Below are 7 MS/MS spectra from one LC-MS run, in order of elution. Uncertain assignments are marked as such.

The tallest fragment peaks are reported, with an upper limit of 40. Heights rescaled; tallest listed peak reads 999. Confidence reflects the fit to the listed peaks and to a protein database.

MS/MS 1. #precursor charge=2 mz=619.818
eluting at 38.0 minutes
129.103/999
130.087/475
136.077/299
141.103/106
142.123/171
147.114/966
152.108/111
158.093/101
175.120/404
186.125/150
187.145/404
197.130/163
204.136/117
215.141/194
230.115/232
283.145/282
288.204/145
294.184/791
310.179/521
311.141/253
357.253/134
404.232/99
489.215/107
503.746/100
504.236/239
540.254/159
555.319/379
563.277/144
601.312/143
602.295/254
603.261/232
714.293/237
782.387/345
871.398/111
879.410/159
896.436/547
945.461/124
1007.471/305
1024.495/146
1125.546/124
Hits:
  LTQNGK(cam)MDFK, 0.70
  none of these, 0.30
Fragment annotation:
129.103: y1-H2O
130.087: y1-NH3
147.114: y1
187.145: a2
197.130: b2-H2O
215.141: b2
230.115: internal-TQ
294.184: y2
489.215: internal-GK(cam)MD
503.746: y8-H2O^2
504.236: y8-NH3^2
540.254: y4
563.277: y9^2
782.387: y6
879.410: y7-NH3
896.436: y7
945.461: b8
1007.471: y8-NH3
1024.495: y8
1125.546: y9

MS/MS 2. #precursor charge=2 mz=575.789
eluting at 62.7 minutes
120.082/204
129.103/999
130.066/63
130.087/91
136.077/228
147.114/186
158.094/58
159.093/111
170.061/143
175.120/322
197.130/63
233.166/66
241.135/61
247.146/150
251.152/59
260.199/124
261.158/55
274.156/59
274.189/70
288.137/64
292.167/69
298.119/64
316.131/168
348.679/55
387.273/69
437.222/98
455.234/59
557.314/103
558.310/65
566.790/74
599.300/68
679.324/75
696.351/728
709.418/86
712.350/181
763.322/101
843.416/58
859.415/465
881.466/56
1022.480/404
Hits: unassigned

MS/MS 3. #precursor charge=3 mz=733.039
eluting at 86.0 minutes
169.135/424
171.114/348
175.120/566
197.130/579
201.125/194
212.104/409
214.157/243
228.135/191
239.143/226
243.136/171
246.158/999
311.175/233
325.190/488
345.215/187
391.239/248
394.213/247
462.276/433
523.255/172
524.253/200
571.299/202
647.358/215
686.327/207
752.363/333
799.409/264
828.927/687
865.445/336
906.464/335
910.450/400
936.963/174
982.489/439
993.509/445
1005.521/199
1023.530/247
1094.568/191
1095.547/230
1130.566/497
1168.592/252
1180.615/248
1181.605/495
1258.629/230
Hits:
  (+26)-LGQSEPTSLQHQLEVYDAR, 0.85
  none of these, 0.15
Calculated monoisotopic mass: 2196.0811 Da | Taxon: Bombyx mori
Fragment annotation:
169.135: a2
175.120: y1
197.130: b2
201.125: internal-SL
243.136: internal-LE
246.158: y2
325.190: b3
394.213: b4-H2O
523.255: b5-H2O
524.253: y4
752.363: y6
828.927: y14^2
865.445: y7
910.450: b16-NH3^2
936.963: y16^2
993.509: y8
1130.566: y9
1258.629: y10

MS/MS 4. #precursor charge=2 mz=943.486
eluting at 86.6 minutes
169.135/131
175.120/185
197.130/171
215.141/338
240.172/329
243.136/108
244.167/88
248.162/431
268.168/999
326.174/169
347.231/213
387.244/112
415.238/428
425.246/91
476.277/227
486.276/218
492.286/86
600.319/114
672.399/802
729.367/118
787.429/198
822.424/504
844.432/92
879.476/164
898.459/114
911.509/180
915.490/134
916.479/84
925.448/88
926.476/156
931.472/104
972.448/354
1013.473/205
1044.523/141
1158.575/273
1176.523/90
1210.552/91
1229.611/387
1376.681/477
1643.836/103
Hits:
  ELPK(ac)FANEQDPVEVTK, 0.90
Molecular formula: C84H132N20O29 | Calculated monoisotopic mass: 1884.9469 Da
Fragment annotation:
169.135: internal-PV-CO
197.130: internal-PV
215.141: a2
240.172: internal-PK(ac)-CO
243.136: b2
248.162: y2
268.168: internal-PK(ac)
326.174: internal-PVE
347.231: y3
415.238: internal-PK(ac)F
425.246: internal-PVEV
476.277: y4
486.276: internal-PK(ac)FA
492.286: b4-H2O
600.319: internal-PK(ac)FAN
672.399: y6
729.367: internal-PK(ac)FANE
787.429: y7
822.424: y14^2
898.459: y8-NH3
915.490: y8
1044.523: y9
1158.575: y10
1229.611: y11
1376.681: y12
1643.836: y14

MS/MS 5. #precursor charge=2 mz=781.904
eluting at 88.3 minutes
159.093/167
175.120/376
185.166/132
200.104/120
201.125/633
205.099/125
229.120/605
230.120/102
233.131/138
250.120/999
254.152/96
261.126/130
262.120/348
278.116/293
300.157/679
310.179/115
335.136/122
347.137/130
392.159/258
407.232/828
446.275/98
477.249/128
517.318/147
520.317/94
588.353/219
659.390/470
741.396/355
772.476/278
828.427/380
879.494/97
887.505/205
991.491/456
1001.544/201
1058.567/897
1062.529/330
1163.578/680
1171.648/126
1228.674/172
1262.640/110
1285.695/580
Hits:
  (cam)-GYGGLGNDIAAASALR, 0.65
  none of these, 0.35
Fragment annotation:
175.120: y1
201.125: internal-DI-CO
229.120: internal-DI
250.120: a2
278.116: b2
300.157: internal-DIA
335.136: b3
392.159: b4
446.275: y4
517.318: y5
588.353: y6
659.390: y7
772.476: y8
887.505: y9
1001.544: y10
1058.567: y11
1171.648: y12
1228.674: y13
1285.695: y14

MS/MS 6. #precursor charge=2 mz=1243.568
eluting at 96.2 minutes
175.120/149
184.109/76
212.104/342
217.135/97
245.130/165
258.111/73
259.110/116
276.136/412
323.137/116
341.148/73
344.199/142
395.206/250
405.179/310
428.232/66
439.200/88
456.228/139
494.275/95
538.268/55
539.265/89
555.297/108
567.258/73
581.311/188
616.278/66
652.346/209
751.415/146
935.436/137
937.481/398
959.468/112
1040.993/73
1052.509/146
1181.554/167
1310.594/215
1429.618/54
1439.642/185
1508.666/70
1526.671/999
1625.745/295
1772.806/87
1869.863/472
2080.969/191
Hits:
  FQEPNPFVSEQ(deam)EDGEVASVGYR picked at isotope +1, 0.90
Molecular formula: C109H157N27O40 | Calculated monoisotopic mass: 2484.1081 Da | Taxon: Bombyx mori
Fragment annotation:
175.120: y1
184.109: internal-PN-CO
212.104: internal-PN
217.135: internal-PF-CO
245.130: internal-PF
258.111: internal-QE
259.110: b2-NH3
276.136: b2
323.137: internal-EPN-H2O
341.148: internal-EPN
344.199: internal-PFV
395.206: y3
405.179: b3
456.228: internal-PNPF
494.275: y4
555.297: internal-PNPFV
581.311: y5
616.278: b5
652.346: y6
751.415: y7
935.436: y17^2
937.481: y9
959.468: b8
1040.993: y19^2
1052.509: y10
1181.554: y11
1310.594: y12
1439.642: y13
1508.666: y14-H2O
1526.671: y14
1625.745: y15
1772.806: y16
1869.863: y17
2080.969: y19

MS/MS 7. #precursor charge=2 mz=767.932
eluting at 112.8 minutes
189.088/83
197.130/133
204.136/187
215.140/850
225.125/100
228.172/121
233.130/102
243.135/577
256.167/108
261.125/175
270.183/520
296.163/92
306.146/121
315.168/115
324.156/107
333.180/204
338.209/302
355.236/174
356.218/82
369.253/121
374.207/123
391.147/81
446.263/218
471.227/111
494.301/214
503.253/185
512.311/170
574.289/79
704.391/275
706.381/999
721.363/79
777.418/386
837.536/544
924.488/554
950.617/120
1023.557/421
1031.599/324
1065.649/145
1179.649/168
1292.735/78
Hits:
  EILK(fo)VFAPYLEGK, 0.90
Molecular formula: C74H115N15O20 | Calculated monoisotopic mass: 1533.8443 Da
Fragment annotation:
204.136: y2
215.140: a2
225.125: b2-H2O
228.172: internal-K(fo)V-CO
233.130: internal-PY-CO
243.135: b2
256.167: internal-K(fo)V
261.125: internal-PY
270.183: internal-LK(fo)
315.168: y3-H2O
333.180: y3
338.209: b3-H2O
356.218: b3
369.253: internal-LK(fo)V
374.207: internal-PYL
446.263: y4
494.301: b4-H2O
503.253: internal-PYLE
512.311: b4
706.381: y6
777.418: y7
924.488: y8
1023.557: y9
1179.649: y10
1292.735: y11

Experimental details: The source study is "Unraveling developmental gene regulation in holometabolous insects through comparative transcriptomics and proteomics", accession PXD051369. Origin (species): Bombyx mori. Conditions of this sample: material: whole animal; time: egg, freshly laid (white); stage: egg. Protease: trypsin. Which instrument and fragmentation? Orbitrap Exploris 480 and HCD.